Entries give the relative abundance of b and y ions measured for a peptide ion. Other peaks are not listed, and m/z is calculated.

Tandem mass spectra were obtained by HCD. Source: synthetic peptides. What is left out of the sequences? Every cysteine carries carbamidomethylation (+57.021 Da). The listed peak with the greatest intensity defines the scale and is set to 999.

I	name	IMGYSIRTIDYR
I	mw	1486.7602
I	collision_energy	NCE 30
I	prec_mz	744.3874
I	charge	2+
- (175.119 36) [y1]
- (245.132 13) [b2]
- (302.153 12) [b3]
- (338.182 999) [y2]
- (453.209 3) [y3]
- (518.286 2) [b9++]
- (622.325 3) [y10++]
- (667.341 12) [y5]
- (687.845 4) [y11++]
- (821.434 11) [b7]
- (922.482 2) [b8]
- (1035.566 3) [b9]
- (1150.593 667) [b10]
- (1313.656 9) [b11]
END

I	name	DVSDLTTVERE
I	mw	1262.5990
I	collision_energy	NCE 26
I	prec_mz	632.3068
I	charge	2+
- (148.060 184) [y1]
- (215.103 556) [b2]
- (302.135 129) [b3]
- (304.162 107) [y2]
- (417.162 309) [b4]
- (424.230 31) [y7++]
- (433.204 237) [y3]
- (525.259 37) [y9++]
- (530.246 163) [b5]
- (532.273 226) [y4]
- (631.293 90) [b6]
- (633.320 557) [y5]
- (732.341 19) [b7]
- (734.368 999) [y6]
- (847.452 335) [y7]
- (962.479 299) [y8]
- (1049.511 965) [y9]
END

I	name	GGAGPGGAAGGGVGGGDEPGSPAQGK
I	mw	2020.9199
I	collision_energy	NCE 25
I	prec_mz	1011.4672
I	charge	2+
- (204.134 197) [y2]
- (332.193 86) [y3]
- (397.183 111) [b6]
- (403.230 46) [y4]
- (454.204 96) [b7]
- (500.283 812) [y5]
- (525.242 273) [b8]
- (587.315 114) [y6]
- (596.279 325) [b9]
- (653.300 107) [b10]
- (710.322 57) [b11]
- (741.389 999) [y8]
- (749.350 74) [y18++]
- (767.343 97) [b12]
- (866.411 364) [b13]
- (870.432 249) [y9]
- (890.416 728) [y22++]
- (918.927 233) [y23++]
- (985.458 66) [y10]
- (1042.480 85) [y11]
- (1099.501 104) [y12]
- (1152.503 113) [b17]
- (1156.523 534) [y13]
- (1255.591 102) [y14]
- (1281.545 470) [b18]
- (1312.613 133) [y15]
- (1369.634 174) [y16]
- (1426.656 463) [y17]
- (1497.693 283) [y18]
- (1522.652 251) [b21]
- (1568.730 89) [y19]
END

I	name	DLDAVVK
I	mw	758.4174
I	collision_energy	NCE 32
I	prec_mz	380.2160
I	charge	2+
- (147.113 527) [y1]
- (229.118 169) [b2]
- (246.181 801) [y2]
- (344.145 86) [b3]
- (345.250 137) [y3]
- (415.182 48) [b4]
- (416.287 288) [y4]
- (531.314 999) [y5]
- (644.398 252) [y6]
END

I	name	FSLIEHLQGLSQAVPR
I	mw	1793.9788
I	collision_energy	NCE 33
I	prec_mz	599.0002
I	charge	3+
- (175.119 598) [y1]
- (186.124 193) [y3++]
- (235.108 699) [b2]
- (272.172 745) [y2]
- (329.188 141) [y6++]
- (371.240 288) [y3]
- (442.277 805) [y4]
- (570.336 533) [y5]
- (590.318 221) [b5]
- (603.341 694) [y11++]
- (657.368 999) [y6]
- (667.862 370) [y12++]
- (724.404 581) [y13++]
- (727.377 221) [b6]
- (770.452 312) [y7]
- (780.946 880) [y14++]
- (824.462 981) [y15++]
- (827.473 799) [y8]
- (955.532 629) [y9]
- (1025.542 168) [b9]
- (1068.616 448) [y10]
- (1334.718 165) [y12]
END

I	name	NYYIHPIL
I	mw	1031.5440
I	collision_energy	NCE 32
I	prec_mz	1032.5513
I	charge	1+
- (245.186 23) [y2]
- (278.114 324) [b2]
- (342.239 180) [y3]
- (441.177 999) [b3]
- (479.298 184) [y4]
- (554.261 194) [b4]
- (691.320 371) [b5]
- (755.445 24) [y6]
- (788.373 33) [b6]
- (901.457 57) [b7]
END